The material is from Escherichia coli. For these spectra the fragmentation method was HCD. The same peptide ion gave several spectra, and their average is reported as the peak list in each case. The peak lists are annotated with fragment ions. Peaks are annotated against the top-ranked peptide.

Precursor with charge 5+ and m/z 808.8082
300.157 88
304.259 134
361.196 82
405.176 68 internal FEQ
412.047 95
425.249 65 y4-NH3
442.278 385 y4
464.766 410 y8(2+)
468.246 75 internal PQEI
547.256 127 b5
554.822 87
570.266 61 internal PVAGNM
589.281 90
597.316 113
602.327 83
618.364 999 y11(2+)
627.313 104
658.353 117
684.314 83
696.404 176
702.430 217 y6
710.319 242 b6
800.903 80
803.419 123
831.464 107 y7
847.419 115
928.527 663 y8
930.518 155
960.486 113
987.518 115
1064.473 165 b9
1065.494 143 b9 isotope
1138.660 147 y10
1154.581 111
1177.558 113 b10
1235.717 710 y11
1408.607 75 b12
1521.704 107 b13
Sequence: AAFEQYPQEIAC(+57.02)IIVEPVAGNMNC(+57.02)VPPLPEFLPGLR
Probability correct: 90%
Molecular formula: C183H283N45O52S3; Theoretical neutral mass: 4039.0046 Da; Share of listed intensity explained: 70%; Bonds covered: 12 of 35; Protein match: Glutamate-1-semialdehyde 2,1-aminomutase (hemL, P23893)